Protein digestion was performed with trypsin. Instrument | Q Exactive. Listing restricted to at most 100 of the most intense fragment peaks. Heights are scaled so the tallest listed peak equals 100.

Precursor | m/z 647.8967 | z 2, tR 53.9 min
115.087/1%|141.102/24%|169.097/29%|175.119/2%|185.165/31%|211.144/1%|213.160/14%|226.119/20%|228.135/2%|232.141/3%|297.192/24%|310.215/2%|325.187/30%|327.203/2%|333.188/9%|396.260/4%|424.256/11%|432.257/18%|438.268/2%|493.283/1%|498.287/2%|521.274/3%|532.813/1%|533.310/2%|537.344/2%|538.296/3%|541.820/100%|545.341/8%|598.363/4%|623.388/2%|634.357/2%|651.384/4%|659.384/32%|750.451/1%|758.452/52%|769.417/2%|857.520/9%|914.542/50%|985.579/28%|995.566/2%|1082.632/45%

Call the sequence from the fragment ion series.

The precursor has m/z 647.8967 and charge 2+, which gives a neutral mass of 1293.779 Da.

y series, read from the C-terminus, beginning at water plus a proton (19.018):
y1 175.119: +156.101 = R
y2 232.141: +57.022 = G
y3 333.188: +101.047 = T
y4 432.257: +99.069 = V
y5 545.341: +113.084 = L/I
y6 659.384: +114.043 = N
y7 758.452: +99.068 = V
y8 857.520: +99.068 = V
y9 914.542: +57.022 = G
y10 985.579: +71.037 = A
y11 1082.632: +97.053 = P
End of the y ladder to MH+: 212.15 = a mass that would fit L/I + V

b ladder, starting at 1.007 for a proton, read from the N-terminus:
b2 213.160: +212.153 = a mass that would fit L/I + V
b3 310.215: +97.055 = P
b? 438.268: +128.053 = a mass that would fit Q, or A + G
b? 537.344: +99.076 = V
b? 750.451: +213.107 = a mass that would fit G + R, or N + V

So far the sequence reads (212.153 Da)PAGVVNLVTGR, with masses in place of the unread parts. I and L are not distinguished.

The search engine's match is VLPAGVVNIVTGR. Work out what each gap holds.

The gap of 212.153 is VL, calculated 212.152.
Calculated mass 1293.777 Da; observed 1293.779 Da.

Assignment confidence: 99%
Peak identities: 141.102 (PA-CO internal); 169.097 (PA internal); 175.119 (y1); 185.165 (a2); 211.144 (LP internal); 213.160 (b2); 226.119 (PAG internal); 228.135 (NI internal); 232.141 (y2); 310.215 (b3); 325.187 (PAGV internal); 327.203 (VNI internal); 333.188 (y3); 424.256 (PAGVV internal); 432.257 (y4); 438.268 (b5); 532.813 (y11-H2O^2+); 533.310 (y11-NH3^2+); 537.344 (b6); 538.296 (PAGVVN internal); 541.820 (y11^2+); 545.341 (y5); 598.363 (y12^2+); 659.384 (y6); 750.451 (b8); 758.452 (y7); 857.520 (y8); 914.542 (y9); 985.579 (y10); 1082.632 (y11)